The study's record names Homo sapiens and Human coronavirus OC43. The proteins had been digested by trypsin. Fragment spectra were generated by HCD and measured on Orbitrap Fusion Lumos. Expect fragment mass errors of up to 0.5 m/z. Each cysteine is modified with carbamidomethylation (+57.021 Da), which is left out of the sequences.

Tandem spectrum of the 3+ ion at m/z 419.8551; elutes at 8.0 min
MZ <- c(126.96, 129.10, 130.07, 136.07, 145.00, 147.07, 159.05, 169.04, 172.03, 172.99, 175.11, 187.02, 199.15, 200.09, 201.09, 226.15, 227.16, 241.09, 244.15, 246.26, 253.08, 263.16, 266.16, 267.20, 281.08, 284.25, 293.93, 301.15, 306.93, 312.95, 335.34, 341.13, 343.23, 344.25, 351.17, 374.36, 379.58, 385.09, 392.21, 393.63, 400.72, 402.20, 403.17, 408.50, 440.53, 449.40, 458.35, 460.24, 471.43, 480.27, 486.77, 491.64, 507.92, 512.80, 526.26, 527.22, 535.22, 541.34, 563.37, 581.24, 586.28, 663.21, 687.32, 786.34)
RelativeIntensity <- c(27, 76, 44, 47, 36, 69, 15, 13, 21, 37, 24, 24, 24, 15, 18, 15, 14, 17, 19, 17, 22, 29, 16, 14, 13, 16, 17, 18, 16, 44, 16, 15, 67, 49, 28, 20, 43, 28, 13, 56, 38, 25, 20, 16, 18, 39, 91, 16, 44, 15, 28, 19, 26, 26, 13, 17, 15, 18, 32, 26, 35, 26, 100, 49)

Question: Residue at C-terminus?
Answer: Lysine, K.

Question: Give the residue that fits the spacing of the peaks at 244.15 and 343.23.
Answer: Subtraction gives 99.08, which matches the residue mass of valine (V) (99.07).

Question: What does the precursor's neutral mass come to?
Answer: Applying (m/z − 1.00728) × 3 yields 1256.543 Da.

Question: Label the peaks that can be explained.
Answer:
| m/z | ion |
|---|---|
| 147.07 | y1 +K |
| 374.36 | y3 +NL |
| 663.21 | y5 +CE |
| 400.72 | y6++ +H |
| 507.92 | y8++ +VD |
| 244.15 | b2 +NE |
| 343.23 | b3 +V |
| 129.10 | y1-H2O |
| 226.15 | b2-H2O |
| 458.35 | y7++ or b4 |

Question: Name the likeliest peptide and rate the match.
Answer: NEVDHCENLK - 99%

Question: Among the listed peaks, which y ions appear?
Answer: y1, y3, y5, y6 and y8.

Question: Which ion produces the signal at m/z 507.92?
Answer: The signal at m/z 507.92 corresponds to y8++, namely the last 8 residues (VDHCENLK), charge 2+.

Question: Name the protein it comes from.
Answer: Transmembrane protein 131-like (TMEM131L, A2VDJ0, Homo sapiens), residues 1148 to 1157.

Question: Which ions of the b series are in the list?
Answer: b2 and b3.